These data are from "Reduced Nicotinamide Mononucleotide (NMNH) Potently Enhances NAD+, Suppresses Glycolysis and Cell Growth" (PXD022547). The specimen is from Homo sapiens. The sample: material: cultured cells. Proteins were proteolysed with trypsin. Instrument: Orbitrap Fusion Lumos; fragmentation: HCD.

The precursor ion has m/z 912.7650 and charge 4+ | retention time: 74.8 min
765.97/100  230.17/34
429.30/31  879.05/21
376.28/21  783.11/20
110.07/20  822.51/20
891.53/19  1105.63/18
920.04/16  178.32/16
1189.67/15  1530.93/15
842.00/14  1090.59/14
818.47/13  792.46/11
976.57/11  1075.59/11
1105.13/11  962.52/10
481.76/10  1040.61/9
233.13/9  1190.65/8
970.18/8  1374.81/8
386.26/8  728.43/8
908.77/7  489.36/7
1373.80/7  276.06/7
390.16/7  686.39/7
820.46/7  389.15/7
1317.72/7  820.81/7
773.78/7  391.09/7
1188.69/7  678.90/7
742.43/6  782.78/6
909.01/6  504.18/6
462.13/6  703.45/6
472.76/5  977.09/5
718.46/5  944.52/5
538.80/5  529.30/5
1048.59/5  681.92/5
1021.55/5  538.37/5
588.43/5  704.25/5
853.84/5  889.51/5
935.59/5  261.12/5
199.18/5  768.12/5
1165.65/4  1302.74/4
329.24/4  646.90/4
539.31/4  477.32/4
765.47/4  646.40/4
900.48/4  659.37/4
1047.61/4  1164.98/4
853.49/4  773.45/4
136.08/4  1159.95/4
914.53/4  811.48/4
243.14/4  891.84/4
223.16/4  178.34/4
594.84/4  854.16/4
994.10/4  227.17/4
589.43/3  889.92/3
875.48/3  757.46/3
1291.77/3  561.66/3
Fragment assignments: 376.28 y1 | 477.32 y2 | 718.46 y4 | 538.37 y5++ | 646.40 y7++ | 681.92 y8++ | 1530.93 y10 | 765.97 y10++ | 822.51 y11++ | 879.05 y12++ | 935.59 y13++ | 429.30 b2 | 818.47 b5 | 875.48 b6 | 962.52 b7 | 481.76 b7++ | 1075.59 b8 | 1188.69 b9 | 594.84 b9++ | 1317.72 b10 | 659.37 b10++ | 889.92 b14++ | 757.46 y10-NH3++ | 944.52 b7-H2O | 472.76 b7-H2O++ | 529.30 b8-H2O++ | 1047.61 a8 | 389.15 int. C[+57.0215]DI | 390.16 int. PYE | 391.09 int. DC[+57.0215]D | 462.13 int. ADC[+57.0215]D | 504.18 int. DC[+57.0215]DI | 136.08 imm. Y | 230.17 whole tag | 646.90 y7++ iso1
Plausible peptides:
  AK[+229.1629]PYEGSILEADC[+57.0215]DILIPAASEK[+229.1629]QLTK[+229.1629]: 90%
Mods: a TMT 6/10/11-plex tag on K2, carbamidomethylation on C13, a TMT 6/10/11-plex tag on K23 and a TMT 6/10/11-plex tag on K27 | Mass error: +5.7 ppm | Share of listed intensity explained: 46% | Source protein: Glutamate dehydrogenase 1, mitochondrial (GLUD1, P00367) | Protein positions: 364-390 | Organism: Homo sapiens | Precursor neutral mass: 3647.031 Da | Residues whose order the peaks leave open: A1-K2, P3-E5, A11-D14, P18-A19, S21-E22, Q24-L25